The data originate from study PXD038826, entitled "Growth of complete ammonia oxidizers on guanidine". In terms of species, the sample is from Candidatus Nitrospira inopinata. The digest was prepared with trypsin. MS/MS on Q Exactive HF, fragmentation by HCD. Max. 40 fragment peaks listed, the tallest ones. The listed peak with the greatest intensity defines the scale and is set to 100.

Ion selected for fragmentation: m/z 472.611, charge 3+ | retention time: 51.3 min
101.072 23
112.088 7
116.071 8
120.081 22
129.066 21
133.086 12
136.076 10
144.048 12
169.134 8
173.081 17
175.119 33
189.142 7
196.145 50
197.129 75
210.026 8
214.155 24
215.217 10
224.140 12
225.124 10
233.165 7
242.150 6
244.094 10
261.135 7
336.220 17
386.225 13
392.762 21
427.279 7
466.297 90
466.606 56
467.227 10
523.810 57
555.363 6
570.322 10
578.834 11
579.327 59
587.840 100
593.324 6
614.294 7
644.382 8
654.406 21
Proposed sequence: QIQDFINLLRR
Confidence in the match: 99%
Modified residues: none | Formula: C63H106N20O17 | Monoisotopic mass: 1414.8045 Da | Explained intensity: 68% | Bond coverage: 7 of 10 | Neutral mass: 1414.811 Da
Marked peaks:
175.119 y1
336.220 y5^2
392.762 y6^2
466.297 y7^2
523.810 y8^2
587.840 y9^2
644.382 y10^2
242.150 b2
427.279 y3-NH3
654.406 y5-NH3
578.834 y9-H2O^2
579.327 y9-NH3^2
224.140 b2-H2O
225.124 b2-NH3
467.227 b4-H2O
614.294 b5-H2O
101.072 a1
214.155 a2
466.606 prec-H2O^3
244.094 QD internal
112.088 imm. R-NH3
120.081 imm. F